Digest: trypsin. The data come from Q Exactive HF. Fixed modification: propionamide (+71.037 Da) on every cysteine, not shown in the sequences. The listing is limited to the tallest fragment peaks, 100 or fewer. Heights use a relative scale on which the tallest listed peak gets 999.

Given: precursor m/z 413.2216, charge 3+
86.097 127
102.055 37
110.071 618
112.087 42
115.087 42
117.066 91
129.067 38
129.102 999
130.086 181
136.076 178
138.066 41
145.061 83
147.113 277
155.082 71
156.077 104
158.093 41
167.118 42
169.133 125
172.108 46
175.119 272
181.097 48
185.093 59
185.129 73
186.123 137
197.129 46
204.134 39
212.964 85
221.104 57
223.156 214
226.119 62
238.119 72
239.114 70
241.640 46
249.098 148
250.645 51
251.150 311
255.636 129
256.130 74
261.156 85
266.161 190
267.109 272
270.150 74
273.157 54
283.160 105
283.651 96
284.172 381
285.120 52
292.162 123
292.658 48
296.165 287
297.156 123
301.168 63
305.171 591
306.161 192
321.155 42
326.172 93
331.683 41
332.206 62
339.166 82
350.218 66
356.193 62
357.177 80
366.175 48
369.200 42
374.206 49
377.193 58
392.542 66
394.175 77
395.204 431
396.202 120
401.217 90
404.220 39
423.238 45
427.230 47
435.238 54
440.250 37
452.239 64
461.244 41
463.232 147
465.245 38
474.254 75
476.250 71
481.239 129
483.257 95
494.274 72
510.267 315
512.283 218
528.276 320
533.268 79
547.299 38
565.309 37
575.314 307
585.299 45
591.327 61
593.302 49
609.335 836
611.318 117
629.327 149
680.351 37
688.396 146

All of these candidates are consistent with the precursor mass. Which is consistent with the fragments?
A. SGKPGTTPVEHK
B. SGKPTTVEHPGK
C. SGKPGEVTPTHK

A.

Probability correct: 99%
Peak assignments: y1-H2O 129.102 | y5 609.335 | imm. H 110.071 | y5(2+) 305.171 | y3-H2O 395.204 | y2 284.172 | b6 528.276 | b6-H2O 510.267 | y5-H2O(2+) 296.165 | y1 147.113 | internal EH 267.109 | y4 512.283 | b7-H2O(2+) 306.161 | y2-H2O 266.161 | y1-NH3 130.086 | b7 629.327 | internal EH-H2O 249.098 | internal PVEH 463.232 | internal GK 186.123 | b6-H2O(2+) 255.636 | internal PV-CO 169.133 | b7-H2O 611.318 | y9(2+) 483.257 | internal PVE 326.172 | a2 117.066 | b2 145.061 | internal PGTT 357.177 | y9-H2O(2+) 474.254 | b3-NH3 256.130 | y4-H2O 494.274 | internal PG 155.082 | internal EH-CO 239.114 | y5-H2O 591.327 | b3 273.157 | internal VEH 366.175 | b5 427.230 | internal PV 197.129 | b9-H2O(2+) 404.220 | y10(2+) 547.299 | imm. E 102.055